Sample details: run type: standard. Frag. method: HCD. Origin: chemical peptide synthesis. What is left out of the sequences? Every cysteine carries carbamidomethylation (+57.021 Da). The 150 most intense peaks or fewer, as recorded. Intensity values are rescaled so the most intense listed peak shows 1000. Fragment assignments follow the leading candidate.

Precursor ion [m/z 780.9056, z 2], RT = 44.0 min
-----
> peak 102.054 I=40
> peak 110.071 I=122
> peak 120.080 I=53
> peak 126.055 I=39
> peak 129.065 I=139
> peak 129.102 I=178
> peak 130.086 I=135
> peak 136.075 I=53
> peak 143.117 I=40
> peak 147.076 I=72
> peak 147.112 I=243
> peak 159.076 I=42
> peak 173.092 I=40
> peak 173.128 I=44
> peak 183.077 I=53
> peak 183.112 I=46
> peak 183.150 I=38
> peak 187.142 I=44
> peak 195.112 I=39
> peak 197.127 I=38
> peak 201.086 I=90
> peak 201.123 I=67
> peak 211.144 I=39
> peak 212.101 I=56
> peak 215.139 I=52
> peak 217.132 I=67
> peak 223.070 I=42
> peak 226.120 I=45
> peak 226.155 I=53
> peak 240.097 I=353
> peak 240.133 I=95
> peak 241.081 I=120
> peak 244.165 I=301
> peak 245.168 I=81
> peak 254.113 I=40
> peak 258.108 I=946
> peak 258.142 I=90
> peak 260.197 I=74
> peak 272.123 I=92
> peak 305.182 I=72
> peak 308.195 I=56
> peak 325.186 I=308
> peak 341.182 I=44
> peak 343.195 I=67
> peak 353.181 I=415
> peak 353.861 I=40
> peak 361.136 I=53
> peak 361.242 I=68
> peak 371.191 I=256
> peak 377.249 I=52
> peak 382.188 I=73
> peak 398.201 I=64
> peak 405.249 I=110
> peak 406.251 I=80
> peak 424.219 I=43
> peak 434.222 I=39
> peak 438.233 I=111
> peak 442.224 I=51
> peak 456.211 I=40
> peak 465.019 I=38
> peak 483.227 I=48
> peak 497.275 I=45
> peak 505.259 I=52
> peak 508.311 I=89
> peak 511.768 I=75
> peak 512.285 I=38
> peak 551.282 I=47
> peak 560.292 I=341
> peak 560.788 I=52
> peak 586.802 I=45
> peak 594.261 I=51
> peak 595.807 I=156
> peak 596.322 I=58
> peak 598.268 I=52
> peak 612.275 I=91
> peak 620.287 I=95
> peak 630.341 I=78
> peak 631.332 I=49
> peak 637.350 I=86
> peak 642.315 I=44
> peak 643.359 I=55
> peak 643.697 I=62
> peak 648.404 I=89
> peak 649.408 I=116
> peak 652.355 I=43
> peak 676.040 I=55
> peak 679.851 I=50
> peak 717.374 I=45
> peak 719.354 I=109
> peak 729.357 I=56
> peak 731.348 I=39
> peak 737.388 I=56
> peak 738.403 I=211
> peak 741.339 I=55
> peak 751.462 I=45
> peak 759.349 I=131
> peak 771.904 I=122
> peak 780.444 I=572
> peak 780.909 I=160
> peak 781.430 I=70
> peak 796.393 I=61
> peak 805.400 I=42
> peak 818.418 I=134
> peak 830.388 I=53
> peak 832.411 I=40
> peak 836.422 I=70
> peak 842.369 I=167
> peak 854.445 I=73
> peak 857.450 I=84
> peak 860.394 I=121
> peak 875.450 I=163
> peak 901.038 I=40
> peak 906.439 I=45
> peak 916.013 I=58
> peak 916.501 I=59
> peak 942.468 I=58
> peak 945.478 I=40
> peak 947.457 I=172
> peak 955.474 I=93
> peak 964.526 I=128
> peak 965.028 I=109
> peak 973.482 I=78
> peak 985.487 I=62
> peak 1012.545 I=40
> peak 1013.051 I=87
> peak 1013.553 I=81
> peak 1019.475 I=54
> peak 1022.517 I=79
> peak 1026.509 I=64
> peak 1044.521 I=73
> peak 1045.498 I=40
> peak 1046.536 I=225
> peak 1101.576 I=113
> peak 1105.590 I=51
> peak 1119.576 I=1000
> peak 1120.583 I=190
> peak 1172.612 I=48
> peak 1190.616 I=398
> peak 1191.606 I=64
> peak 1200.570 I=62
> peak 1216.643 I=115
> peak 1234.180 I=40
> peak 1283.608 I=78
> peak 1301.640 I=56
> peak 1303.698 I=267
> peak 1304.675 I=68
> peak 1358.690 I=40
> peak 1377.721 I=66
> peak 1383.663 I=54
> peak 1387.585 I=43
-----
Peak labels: y1 at 147.112, y2 at 260.197, y3 at 361.242, y4 at 508.311, y5 at 637.350, y6 at 738.403, y7 at 875.450, y7²⁺ at 438.233, y8 at 1022.517, y8²⁺ at 511.768, y9 at 1119.576, y9²⁺ at 560.292, y10 at 1190.616, y10²⁺ at 595.807, y11 at 1303.698, y11²⁺ at 652.355, b2 at 258.108, b3 at 371.191, b4 at 442.224, b10 at 1200.570, y1-H2O at 129.102, y1-NH3 at 130.086, y7-H2O at 857.450, y9-H2O at 1101.576, y9-H2O²⁺ at 551.282, y10-H2O at 1172.612, y10-H2O²⁺ at 586.802, y11-H2O²⁺ at 643.359, b2-H2O at 240.097, b2-NH3 at 241.081, b3-H2O at 353.181, b4-H2O at 424.219, b7-H2O at 805.400, b8-H2O at 906.439, b11-H2O at 1283.608, b11-H2O²⁺ at 642.315, a1 at 102.054, a3 at 343.195, parent-H2O²⁺ at 771.904, parent²⁺ at 780.909, internal TI-CO at 187.142, internal TI-H2O at 197.127, internal TI at 215.139, internal PFH at 382.188, internal PFHTE at 612.275, immonium H at 110.071, immonium F at 120.080, y9+i at 1120.583
Leading candidate: EQIAPFHTEFTIK
Confidence in the match: 99%
Not ruled out: none in contention
Error: -1.1 ppm
Matched intensity: 49%
Precursor neutral mass: 1559.797 Da